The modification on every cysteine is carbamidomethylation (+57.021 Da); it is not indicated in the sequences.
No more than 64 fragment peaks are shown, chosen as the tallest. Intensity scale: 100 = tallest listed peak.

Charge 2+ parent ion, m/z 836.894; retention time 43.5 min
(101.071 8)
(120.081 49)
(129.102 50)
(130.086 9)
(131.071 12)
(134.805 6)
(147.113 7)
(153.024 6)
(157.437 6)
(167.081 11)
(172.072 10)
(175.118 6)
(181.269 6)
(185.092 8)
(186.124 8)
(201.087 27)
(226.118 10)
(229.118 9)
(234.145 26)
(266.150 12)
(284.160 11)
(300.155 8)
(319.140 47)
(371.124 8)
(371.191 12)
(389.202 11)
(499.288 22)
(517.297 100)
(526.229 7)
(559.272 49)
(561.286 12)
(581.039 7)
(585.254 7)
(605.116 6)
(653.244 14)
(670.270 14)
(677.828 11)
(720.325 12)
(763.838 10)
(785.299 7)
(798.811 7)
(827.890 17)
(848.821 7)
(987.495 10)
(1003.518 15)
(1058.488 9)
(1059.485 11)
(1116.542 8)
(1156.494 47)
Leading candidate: NGFIQSLKDDPSVSK and a calcium ion in place of two protons (+37.947 Da), position not fixed by the fragments 0.90
From protein: Immunoglobulin G-binding protein A (spa, P38507)
Taxon: Staphylococcus aureus
Precursor neutral mass: 1671.773 Da
Peak assignments:
(101.071 8) <immonium Q>
(120.081 49) <immonium F>
(129.102 50) <y1-H2O>
(130.086 9) <y1-NH3>
(131.071 12) <?>
(134.805 6) <?>
(147.113 7) <y1>
(153.024 6) <?>
(157.437 6) <?>
(167.081 11) <int(PS-H2O)>
(172.072 10) <b2>
(175.118 6) <?>
(181.269 6) <?>
(185.092 8) <int(PS)>
(186.124 8) <?>
(201.087 27) <?>
(226.118 10) <?>
(229.118 9) <?>
(234.145 26) <y2>
(266.150 12) <int(PSV-H2O)>
(284.160 11) <int(PSV)>
(300.155 8) <?>
(319.140 47) <b3>
(371.124 8) <?>
(371.191 12) <int(PSVS)>
(389.202 11) <?>
(499.288 22) <y5-H2O>
(517.297 100) <y5>
(526.229 7) <?>
(559.272 49) <?>
(561.286 12) <?>
(581.039 7) <?>
(585.254 7) <?>
(605.116 6) <?>
(653.244 14) <y6-NH3>
(670.270 14) <y6>
(677.828 11) <y12++>
(720.325 12) <b13++>
(763.838 10) <b14++>
(785.299 7) <y7>
(798.811 7) <?>
(827.890 17) <precursor-H2O++>
(848.821 7) <?>
(987.495 10) <?>
(1003.518 15) <b9>
(1058.488 9) <?>
(1059.485 11) <?>
(1116.542 8) <?>
(1156.494 47) <b10>

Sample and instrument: Source species: Mus musculus. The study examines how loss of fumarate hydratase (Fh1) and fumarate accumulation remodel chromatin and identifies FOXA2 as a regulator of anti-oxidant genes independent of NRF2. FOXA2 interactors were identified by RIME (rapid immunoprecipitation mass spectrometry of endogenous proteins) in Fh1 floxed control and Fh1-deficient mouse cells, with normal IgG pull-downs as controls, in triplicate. Recorded for this sample: strain: Fh1-/- clone 1 cell line; material: cells; genotype: Fh1 knockout; time: 48 hours culture; extract: RIME immunoprecipitation, on-bead tryptic digest. For digestion, trypsin was used. The peptide ions were fragmented by HCD; the mass spectrometer was Q Exactive HF.